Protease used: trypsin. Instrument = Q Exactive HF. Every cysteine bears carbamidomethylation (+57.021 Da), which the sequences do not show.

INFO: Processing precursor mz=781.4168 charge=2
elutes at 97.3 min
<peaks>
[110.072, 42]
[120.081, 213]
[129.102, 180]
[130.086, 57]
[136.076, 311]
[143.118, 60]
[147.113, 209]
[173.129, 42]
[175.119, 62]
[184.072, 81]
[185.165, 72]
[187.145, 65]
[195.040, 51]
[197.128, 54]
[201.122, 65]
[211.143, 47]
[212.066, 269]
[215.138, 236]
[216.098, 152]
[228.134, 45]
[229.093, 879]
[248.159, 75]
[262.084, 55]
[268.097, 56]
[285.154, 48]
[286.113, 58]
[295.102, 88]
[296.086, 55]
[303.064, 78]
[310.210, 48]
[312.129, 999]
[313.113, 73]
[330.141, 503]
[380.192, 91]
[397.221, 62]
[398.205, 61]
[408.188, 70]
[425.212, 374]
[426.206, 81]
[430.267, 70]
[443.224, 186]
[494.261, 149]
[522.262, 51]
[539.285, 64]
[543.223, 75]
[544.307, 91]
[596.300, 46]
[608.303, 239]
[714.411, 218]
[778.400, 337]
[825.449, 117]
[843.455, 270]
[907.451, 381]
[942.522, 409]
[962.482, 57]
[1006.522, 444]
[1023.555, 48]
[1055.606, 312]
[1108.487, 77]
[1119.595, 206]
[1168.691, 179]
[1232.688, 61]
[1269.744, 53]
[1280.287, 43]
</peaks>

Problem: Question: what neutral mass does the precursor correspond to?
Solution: By the relation M = (m/z − 1.00728) × 2, M is 1560.819 Da.

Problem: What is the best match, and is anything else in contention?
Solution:
- NNTLLVEGINM(ox)VTK - 99%

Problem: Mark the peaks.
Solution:
- y1-H2O, 129.102
- y1-NH3, 130.086
- y1, 147.113
- internal-VT-CO, 173.129
- internal-TL-CO, 187.145
- internal-TL-H2O, 197.128
- internal-VT, 201.122
- b2-NH3, 212.066
- internal-TL, 215.138
- internal-NT, 216.098
- internal-IN, 228.134
- b2, 229.093
- y2, 248.159
- internal-NM(ox), 262.084
- internal-GIN, 285.154
- b3-H2O, 312.129
- b3-NH3, 313.113
- b3, 330.141
- b4-H2O, 425.212
- y4-CH4SO, 430.267
- b4, 443.224
- y4, 494.261
- b5-NH3, 539.285
- y5-CH4SO, 544.307
- y5, 608.303
- y7-CH4SO, 714.411
- y7, 778.400
- y8-CH4SO, 843.455
- y8, 907.451
- y9-CH4SO, 942.522
- y9, 1006.522
- y10-CH4SO, 1055.606
- y10, 1119.595
- y11-CH4SO, 1168.691
- y11, 1232.688
- y12-CH4SO, 1269.744

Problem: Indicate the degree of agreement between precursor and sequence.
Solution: The mass error is +0.6 ppm, as the calculated m/z is 781.4163.

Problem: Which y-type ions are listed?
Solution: y1, y2, y4, y5, y7, y8, y9, y10 and y11.

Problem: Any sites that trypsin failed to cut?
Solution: Count: 0.

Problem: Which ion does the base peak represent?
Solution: The ion at m/z 312.129 is b3-H2O, corresponding to the first 3 residues (NNT), charge 1+ after loss of water.